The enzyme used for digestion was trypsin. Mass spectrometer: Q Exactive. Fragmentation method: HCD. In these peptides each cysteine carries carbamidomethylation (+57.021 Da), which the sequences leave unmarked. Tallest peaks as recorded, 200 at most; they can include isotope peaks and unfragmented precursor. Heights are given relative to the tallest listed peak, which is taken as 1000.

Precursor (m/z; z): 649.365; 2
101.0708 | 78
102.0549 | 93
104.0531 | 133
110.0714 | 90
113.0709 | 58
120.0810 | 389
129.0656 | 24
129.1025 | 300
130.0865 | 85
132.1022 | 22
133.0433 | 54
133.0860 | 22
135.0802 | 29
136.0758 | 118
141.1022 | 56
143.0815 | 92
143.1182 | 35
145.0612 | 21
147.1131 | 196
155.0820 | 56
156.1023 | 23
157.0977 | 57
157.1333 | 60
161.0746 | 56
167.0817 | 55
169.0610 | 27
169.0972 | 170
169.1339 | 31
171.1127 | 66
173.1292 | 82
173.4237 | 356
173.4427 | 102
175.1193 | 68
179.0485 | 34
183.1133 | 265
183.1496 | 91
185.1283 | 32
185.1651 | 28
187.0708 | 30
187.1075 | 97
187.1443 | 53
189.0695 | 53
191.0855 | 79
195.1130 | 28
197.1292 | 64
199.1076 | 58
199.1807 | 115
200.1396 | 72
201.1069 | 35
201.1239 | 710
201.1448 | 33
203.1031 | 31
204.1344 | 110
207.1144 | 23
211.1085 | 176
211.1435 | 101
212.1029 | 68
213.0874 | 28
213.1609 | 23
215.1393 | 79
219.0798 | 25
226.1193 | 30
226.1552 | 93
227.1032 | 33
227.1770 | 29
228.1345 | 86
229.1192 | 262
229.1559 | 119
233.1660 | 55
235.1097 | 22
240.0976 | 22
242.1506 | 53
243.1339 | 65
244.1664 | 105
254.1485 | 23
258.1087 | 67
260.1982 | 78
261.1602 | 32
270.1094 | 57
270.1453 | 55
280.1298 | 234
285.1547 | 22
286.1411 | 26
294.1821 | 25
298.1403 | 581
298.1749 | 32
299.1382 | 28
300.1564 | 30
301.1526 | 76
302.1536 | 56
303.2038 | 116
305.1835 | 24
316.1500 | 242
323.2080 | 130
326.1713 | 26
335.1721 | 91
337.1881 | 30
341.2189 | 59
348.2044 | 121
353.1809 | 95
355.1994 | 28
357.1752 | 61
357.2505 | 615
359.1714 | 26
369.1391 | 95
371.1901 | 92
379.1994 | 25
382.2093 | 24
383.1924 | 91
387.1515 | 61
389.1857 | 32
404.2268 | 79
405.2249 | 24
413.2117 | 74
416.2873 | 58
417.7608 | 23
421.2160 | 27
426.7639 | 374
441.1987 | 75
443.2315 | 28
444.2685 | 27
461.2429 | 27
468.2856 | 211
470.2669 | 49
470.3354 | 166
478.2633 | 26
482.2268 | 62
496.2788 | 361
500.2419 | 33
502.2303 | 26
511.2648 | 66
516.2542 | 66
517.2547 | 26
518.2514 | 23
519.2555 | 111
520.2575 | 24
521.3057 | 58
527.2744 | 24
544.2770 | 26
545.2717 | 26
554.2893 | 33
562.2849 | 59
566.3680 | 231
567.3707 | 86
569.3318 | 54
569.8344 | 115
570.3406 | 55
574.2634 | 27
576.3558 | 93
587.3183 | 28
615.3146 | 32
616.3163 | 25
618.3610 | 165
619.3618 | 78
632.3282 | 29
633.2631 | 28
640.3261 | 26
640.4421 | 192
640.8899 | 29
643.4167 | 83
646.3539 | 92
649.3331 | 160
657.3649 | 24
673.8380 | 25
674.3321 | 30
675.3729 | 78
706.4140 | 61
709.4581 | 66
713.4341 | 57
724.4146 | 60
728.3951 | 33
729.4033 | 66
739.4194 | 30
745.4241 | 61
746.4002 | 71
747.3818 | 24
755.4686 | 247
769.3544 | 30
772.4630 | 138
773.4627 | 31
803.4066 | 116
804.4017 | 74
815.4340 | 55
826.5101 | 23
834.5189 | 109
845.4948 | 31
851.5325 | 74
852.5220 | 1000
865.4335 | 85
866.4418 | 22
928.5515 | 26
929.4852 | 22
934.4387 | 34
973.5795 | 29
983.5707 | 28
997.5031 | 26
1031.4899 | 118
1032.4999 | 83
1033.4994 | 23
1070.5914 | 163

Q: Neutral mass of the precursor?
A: Subtract 1.00728 from the m/z and multiply the result by 2: 1296.715 Da.

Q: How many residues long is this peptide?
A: Residues: 12.

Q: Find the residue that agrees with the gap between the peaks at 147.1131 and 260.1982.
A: The step is 113.0851; leucine or isoleucine (L/I) has residue mass 113.0841 and matches it.

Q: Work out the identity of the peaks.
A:
* 147.1131 = y1 +K
* 260.1982 = y2 +L
* 357.2505 = y3 +P
* 470.3354 = y4 +L
* 640.4421 = y6 +GL
* 851.5325 = y8 +PN
* 229.1192 = b2 +EV
* 316.1500 = b3 +S
* 129.1025 = y1-H2O
* 130.0865 = y1-NH3
* 834.5189 = y8-NH3
* 417.7608 = y8-NH3²⁺
* 211.1085 = b2-H2O
* 298.1403 = b3-H2O
* 102.0549 = a1
* 201.1239 = a2
* 285.1547 = NGL internal
* 382.2093 = PNGL internal
* 104.0531 = immonium M

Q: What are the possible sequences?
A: EVSMPNGLLPLK
Confidence: 0.99
Could also be: none close

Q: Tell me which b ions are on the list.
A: b2 and b3.

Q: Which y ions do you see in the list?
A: y1, y2, y3, y4, y6 and y8.